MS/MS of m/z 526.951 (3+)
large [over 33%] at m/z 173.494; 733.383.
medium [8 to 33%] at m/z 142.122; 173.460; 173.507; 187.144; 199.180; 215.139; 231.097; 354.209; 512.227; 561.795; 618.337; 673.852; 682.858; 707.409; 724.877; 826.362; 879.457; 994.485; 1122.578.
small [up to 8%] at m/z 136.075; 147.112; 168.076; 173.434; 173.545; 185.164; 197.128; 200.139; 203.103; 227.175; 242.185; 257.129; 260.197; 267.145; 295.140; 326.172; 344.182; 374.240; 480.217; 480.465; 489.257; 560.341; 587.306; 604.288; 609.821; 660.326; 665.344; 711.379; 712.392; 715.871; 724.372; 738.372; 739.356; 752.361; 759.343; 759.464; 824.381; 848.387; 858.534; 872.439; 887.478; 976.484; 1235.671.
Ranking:
1. ITEIKDGDFK(+58.01)NLK, probability 75%
2. other, probability 25%
Precursor neutral mass: 1577.831 Da
Assignments:
147.112 → y1
260.197 → y2
374.240 → y3
560.341 → y4
707.409 → y5
354.209 → y5²⁺
879.457 → y7
994.485 → y8
1122.578 → y9
561.795 → y9²⁺
1235.671 → y10
618.337 → y10²⁺
682.858 → y11²⁺
733.383 → y12²⁺
489.257 → y12³⁺
215.139 → b2
344.182 → b3
872.439 → b8
660.326 → b11²⁺
242.185 → y2-H2O
976.484 → y8-H2O
609.821 → y10-NH3²⁺
673.852 → y11-H2O²⁺
724.372 → y12-H2O²⁺
197.128 → b2-H2O
326.172 → b3-H2O
187.144 → a2
203.103 → internal TE-CO
231.097 → internal TE
724.877 → y12-H2O²⁺ isotope

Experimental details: Organism: Sus scrofa. Sample conditions: material: small intestinal submucosa; treatment: decellularized (commercial). Protein cleavage by trypsin. The measurements were made on Orbitrap Fusion.